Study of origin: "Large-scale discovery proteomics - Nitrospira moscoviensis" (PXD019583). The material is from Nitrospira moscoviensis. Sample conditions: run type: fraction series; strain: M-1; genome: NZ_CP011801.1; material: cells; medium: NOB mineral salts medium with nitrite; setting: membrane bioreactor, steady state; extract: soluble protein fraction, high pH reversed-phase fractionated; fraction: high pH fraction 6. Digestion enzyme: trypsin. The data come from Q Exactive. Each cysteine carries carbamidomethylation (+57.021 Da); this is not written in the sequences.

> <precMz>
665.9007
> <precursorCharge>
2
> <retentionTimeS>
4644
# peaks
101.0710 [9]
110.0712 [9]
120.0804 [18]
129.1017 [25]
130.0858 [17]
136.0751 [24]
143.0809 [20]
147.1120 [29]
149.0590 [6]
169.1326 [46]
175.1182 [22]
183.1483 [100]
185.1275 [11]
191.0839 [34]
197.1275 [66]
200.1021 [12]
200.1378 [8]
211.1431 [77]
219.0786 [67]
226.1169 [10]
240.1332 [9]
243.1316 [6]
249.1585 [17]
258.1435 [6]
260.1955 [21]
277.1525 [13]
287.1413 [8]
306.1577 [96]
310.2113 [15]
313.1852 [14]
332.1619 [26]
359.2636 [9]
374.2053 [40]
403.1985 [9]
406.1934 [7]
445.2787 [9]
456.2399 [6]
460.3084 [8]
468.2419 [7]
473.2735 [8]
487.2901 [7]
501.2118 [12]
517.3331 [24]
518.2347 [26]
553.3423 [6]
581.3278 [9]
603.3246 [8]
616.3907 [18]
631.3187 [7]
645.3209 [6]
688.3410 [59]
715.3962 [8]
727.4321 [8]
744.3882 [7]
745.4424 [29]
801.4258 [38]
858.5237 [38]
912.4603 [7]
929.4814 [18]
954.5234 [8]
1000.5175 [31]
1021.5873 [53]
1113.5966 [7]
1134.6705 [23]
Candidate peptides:
1) VPLYLEVGTVIK: 0.99
PTMs: none
Theoretical neutral mass: 1329.7908 Da
Precursor error: -3.0 ppm
Matched intensity: 38%
Backbone bonds with an ion: 10 of 11
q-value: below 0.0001
Source protein: Elongation factor P (efp, A0A0K2GC09)
Organism: Nitrospira moscoviensis
Stretches of unproven order: V1-P2
Marked peaks: y1-H2O = 129.1017; y1-NH3 = 130.0858; Imm-Y = 136.0751; y1 = 147.1120; a2 = 169.1326; b2 = 197.1275; internal VGT-H2O = 240.1332; internal VGT = 258.1435; y2 = 260.1955; b3 = 310.2113; y3 = 359.2636; internal PLY = 374.2053; internal YLE = 406.1934; a4 = 445.2787; y4 = 460.3084; b4 = 473.2735; internal PLYL = 487.2901; y5 = 517.3331; b6 = 715.3962; y7-H2O = 727.4321; y7 = 745.4424; y8 = 858.5237; b9-H2O = 954.5234; y9 = 1021.5873; y10 = 1134.6705
Probable co-eluting peptide: SMIAQLGLPDMR, charge 2, m/z 666.34; its peaks: y1 = 175.1182; b2 = 219.0786; y2 = 306.1577; b3 = 332.1619; b4 = 403.1985; y4 = 518.2347; y5 = 631.3187; y6 = 688.3410; y7 = 801.4258; y8 = 929.4814; y9 = 1000.5175; y10 = 1113.5966